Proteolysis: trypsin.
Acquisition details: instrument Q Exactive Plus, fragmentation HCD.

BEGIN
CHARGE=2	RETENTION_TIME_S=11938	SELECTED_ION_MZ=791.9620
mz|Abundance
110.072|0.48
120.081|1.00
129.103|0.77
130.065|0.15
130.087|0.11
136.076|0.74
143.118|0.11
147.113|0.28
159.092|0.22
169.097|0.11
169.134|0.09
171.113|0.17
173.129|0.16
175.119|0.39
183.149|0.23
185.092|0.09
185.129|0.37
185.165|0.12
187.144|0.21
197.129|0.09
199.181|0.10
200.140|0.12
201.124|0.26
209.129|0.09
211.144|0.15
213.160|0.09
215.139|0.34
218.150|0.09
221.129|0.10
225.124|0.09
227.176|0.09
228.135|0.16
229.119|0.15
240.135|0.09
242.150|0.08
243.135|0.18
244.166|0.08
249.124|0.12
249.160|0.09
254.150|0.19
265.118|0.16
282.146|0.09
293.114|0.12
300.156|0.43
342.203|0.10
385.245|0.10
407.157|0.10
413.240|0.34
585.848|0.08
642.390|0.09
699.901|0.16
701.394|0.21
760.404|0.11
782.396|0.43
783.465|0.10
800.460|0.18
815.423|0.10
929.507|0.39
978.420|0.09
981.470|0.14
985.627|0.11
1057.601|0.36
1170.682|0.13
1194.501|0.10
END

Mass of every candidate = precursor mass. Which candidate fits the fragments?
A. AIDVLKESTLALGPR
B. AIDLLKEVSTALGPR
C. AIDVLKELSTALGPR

The answer is AIDLLKEVSTALGPR, option B.

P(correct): 99%
Peak labels:
175.12 → y1
185.13 → b2
242.15 → int(ALG)
282.15 → b3-H2O
300.16 → b3
342.20 → int(IDL)
385.25 → a4
413.24 → b4
585.85 → y11++
642.39 → y12++
699.90 → y13++
701.39 → y7
783.47 → b7
800.46 → y8
929.51 → y9
1057.60 → y10
1170.68 → y11